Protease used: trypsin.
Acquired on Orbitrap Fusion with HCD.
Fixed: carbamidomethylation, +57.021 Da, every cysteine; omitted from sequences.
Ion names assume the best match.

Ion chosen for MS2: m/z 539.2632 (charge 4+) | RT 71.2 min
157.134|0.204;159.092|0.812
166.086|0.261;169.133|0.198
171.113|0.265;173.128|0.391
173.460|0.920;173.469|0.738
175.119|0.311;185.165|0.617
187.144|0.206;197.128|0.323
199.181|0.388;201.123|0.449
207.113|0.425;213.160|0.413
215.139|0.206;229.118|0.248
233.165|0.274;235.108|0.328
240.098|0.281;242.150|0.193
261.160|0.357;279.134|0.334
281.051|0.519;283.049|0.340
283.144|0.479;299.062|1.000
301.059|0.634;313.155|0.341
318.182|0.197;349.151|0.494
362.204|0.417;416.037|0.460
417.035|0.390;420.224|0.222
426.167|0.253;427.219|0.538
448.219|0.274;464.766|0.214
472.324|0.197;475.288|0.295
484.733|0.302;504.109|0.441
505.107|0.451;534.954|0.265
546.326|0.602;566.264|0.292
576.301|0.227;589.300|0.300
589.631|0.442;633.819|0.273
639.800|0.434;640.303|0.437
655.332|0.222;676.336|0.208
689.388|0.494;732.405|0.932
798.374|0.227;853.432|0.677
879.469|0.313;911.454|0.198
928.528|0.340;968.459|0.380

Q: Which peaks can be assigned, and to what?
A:
ion	m/z
y5	655.332
y7 +PT	853.432
y7^2+	427.219
y8 +D	968.459
y8^2+	484.733
y9^2+ +Y	566.264
y10^2+ +F	639.800
b2 +YA	235.108
b3 +N	349.151
b4 +V	448.219
b6 +LD	676.336
a2	207.113
a4	420.224
y10^2+ 13C	640.303

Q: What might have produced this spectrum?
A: YANVLDSLFYDPTHSFHK - 0.99
Further peaks fit a co-eluting peptide: IVLAYEPVWAIGTGK [z=3] - b2 213.160, y4 362.204, y5 475.288, y6 546.326, b6 689.388, y7 732.405, y9 928.528